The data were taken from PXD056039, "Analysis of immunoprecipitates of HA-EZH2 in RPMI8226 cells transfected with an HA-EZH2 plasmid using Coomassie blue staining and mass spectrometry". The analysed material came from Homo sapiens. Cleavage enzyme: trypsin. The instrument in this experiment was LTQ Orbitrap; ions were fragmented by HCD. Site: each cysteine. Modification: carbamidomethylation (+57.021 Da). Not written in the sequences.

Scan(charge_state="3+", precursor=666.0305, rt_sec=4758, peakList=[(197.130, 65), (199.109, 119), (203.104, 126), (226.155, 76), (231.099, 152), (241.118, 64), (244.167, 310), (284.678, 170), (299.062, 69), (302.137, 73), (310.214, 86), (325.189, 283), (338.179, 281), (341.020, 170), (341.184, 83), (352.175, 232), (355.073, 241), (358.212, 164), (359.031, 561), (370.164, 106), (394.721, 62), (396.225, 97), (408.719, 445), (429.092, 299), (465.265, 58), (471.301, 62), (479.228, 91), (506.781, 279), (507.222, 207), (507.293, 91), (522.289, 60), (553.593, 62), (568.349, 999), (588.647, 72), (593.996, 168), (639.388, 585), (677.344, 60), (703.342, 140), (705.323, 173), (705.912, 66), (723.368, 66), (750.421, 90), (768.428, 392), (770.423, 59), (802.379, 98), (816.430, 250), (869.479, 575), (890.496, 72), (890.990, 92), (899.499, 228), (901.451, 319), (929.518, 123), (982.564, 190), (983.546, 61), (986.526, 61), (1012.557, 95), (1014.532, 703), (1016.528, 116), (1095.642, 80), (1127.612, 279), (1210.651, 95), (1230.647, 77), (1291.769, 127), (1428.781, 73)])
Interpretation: [+27.9949]-VAPEEHPILLTEAPLNPK
P(correct): 85%
Not ruled out: something else (confidence 15%)
Modified residues: formylation on the N-terminus
Theoretical neutral mass: 1995.0677 Da
Share of listed intensity explained: 55%
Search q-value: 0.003
Precursor neutral mass: 1995.070 Da
Stretches of unproven order: V1-A2, P3-I8, P17-K18
What each peak is:
m/z 199.109: b2
m/z 203.104: int. TE-CO
m/z 226.155: y2-H2O
m/z 231.099: int. TE
m/z 244.167: y2
m/z 284.678: y5^2
m/z 302.137: int. TEA
m/z 325.189: int. PLN
m/z 341.184: y3-NH3
m/z 358.212: y3
m/z 396.225: int. APLN
m/z 471.301: y4
m/z 568.349: y5
m/z 639.388: y6
m/z 703.342: int. PEEHPI
m/z 750.421: y7-H2O
m/z 768.428: y7
m/z 869.479: y8
m/z 890.496: y16-H2O^2
m/z 890.990: y16-NH3^2
m/z 899.499: y16^2
m/z 901.451: b8
m/z 982.564: y9
m/z 1014.532: b9
m/z 1095.642: y10
m/z 1127.612: b10
m/z 1210.651: b11-H2O